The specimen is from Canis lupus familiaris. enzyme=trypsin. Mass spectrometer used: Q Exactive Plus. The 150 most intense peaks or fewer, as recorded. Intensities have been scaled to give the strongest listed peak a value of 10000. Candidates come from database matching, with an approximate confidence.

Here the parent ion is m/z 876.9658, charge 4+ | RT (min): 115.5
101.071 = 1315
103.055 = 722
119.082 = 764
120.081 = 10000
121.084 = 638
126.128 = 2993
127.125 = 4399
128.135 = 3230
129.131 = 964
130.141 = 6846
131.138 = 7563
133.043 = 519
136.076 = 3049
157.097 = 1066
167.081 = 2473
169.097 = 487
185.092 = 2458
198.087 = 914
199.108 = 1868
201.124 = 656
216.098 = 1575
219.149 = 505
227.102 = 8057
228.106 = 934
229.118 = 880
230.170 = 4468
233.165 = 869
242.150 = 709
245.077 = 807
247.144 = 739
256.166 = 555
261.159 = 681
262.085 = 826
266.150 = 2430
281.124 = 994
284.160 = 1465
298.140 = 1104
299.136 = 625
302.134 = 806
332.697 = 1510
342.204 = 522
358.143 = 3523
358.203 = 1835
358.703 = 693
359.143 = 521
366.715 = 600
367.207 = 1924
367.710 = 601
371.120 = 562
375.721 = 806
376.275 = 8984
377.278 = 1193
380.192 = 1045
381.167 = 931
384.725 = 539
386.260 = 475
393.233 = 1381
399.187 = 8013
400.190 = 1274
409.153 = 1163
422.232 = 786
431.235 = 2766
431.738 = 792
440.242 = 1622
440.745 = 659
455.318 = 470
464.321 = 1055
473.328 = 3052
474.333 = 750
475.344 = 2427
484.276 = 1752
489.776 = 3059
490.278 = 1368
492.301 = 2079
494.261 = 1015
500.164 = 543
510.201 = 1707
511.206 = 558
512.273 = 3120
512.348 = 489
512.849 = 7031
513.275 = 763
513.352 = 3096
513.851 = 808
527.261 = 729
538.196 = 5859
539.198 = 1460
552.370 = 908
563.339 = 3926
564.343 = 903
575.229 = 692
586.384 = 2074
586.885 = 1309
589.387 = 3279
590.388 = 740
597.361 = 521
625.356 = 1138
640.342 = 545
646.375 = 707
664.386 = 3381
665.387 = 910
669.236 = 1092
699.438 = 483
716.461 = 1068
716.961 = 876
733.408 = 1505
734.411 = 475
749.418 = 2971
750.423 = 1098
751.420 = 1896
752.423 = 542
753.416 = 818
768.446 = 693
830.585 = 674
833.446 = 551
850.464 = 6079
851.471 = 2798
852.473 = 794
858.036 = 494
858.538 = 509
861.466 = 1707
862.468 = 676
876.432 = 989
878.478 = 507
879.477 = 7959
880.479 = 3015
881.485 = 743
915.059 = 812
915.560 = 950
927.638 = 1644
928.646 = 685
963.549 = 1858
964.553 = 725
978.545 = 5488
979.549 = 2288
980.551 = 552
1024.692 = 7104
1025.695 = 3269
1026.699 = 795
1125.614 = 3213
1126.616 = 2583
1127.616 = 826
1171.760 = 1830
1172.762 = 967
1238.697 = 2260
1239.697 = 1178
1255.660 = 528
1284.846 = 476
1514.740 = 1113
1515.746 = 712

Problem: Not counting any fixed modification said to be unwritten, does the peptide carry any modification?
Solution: Yes, it is modified: a TMT 6/10/11-plex tag on the N-terminus, carbamidomethylation on C24 and a TMT 6/10/11-plex tag on K27.

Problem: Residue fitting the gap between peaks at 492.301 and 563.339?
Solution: The spacing comes out at 71.038. That corresponds to alanine (A), residue mass 71.037.

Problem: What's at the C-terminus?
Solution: Lysine, i.e. K.

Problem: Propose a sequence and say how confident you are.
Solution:
1) [TMT6plex]-YVATSQVFLPSVDIIQGSDEYITC[Carbamidomethyl]NVK[TMT6plex] [almost certain]

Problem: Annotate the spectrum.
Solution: 376.275 y1, 475.344 y2, 589.387 y3, 749.418 y4, 850.464 y5, 963.549 y6, 1255.660 y8, 1514.740 y11, 393.233 b1, 492.301 b2, 563.339 b3, 664.386 b4, 751.420 b5, 879.477 b6, 978.545 b7, 1125.614 b8, 1238.697 b9, 833.446 y5-NH3, 646.375 b4-H2O, 733.408 b5-H2O, 861.466 b6-H2O, 266.150 internal PSV-H2O, 284.160 internal PSV, 302.134 internal SVD, 342.204 internal DII, 399.187 internal PSVD, 512.273 internal PSVDI, 625.356 internal PSVDII, 101.071 immonium Q, 120.081 immonium F, 133.043 immonium C(cam), 136.076 immonium Y, 230.170 cleaved tag, 126.128 tag reporter, 127.125 tag reporter, 128.135 tag reporter, 129.131 tag reporter, 130.141 tag reporter, 131.138 tag reporter, 121.084 immonium F isotope, 377.278 y1 isotope, 400.190 internal PSVD isotope, 513.275 internal PSVDI isotope, 564.343 b3 isotope, 590.388 y3 isotope, 665.387 b4 isotope, 734.411 b5-H2O isotope, 750.423 y4 isotope, 752.423 b5 isotope, 851.471 y5 isotope, 852.473 y5 2nd isotope, 862.468 b6-H2O isotope, 880.479 b6 isotope, 881.485 b6 2nd isotope, 964.553 y6 isotope, 979.549 b7 isotope, 980.551 b7 2nd isotope, 1126.616 b8 isotope, 1127.616 b8 2nd isotope, 1239.697 b9 isotope, 1515.746 y11 isotope

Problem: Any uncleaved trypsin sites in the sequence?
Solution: None.

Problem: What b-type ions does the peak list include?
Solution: b1, b2, b3, b4, b5, b6, b7, b8 and b9.

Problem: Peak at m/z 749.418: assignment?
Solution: Peak at m/z 749.418, assigned y4: the last 4 residues (CNVK), charge 1+.

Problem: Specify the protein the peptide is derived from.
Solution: Ig-like domain-containing protein (A0A8C0Q5S7), residues 42 to 68; the same sequence is also encoded elsewhere (other genes: 3).